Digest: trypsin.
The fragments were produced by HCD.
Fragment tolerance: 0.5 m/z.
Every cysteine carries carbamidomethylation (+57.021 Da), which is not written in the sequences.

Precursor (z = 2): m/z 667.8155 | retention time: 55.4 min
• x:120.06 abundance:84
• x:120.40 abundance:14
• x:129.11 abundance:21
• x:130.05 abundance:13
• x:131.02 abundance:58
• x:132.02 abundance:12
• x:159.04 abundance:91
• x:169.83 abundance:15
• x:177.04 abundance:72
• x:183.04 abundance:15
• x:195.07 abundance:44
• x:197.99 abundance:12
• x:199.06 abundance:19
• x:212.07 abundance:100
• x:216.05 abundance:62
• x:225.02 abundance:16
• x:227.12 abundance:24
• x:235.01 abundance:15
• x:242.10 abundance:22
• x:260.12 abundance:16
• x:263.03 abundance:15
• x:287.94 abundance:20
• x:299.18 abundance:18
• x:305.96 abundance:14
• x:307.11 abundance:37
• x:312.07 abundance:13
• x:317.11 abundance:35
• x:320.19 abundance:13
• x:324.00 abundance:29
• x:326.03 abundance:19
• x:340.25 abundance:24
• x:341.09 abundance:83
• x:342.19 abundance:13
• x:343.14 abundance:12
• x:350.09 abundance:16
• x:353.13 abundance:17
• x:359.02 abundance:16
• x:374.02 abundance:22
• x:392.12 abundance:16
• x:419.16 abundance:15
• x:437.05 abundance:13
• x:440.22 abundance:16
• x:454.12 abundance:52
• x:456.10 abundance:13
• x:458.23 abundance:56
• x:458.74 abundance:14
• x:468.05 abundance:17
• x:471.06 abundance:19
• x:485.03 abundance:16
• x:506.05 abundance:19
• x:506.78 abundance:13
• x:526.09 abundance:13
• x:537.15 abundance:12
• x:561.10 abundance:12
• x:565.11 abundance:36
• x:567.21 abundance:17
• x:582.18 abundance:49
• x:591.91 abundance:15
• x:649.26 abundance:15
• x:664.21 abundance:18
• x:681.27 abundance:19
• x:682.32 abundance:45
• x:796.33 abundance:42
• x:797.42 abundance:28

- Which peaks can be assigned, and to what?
  120.06,imm(F)
177.04,y2
195.07,b2-NH3
212.07,b2
324.00,b3-NH3
341.09,b3
392.12,y5
454.12,b4
582.18,b5
681.27,b6
796.33,b7
797.42,b7 iso1

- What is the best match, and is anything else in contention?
  NPELQVDFGTGTG
Confidence: 99%

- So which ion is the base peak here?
  The peak at m/z 212.07 comes from b2, that is, the first 2 residues (NP), charge 1+.

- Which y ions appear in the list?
  y2 and y5.

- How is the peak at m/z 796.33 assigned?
  You are looking at b7 at m/z 796.33, which corresponds to the first 7 residues (NPELQVD), charge 1+.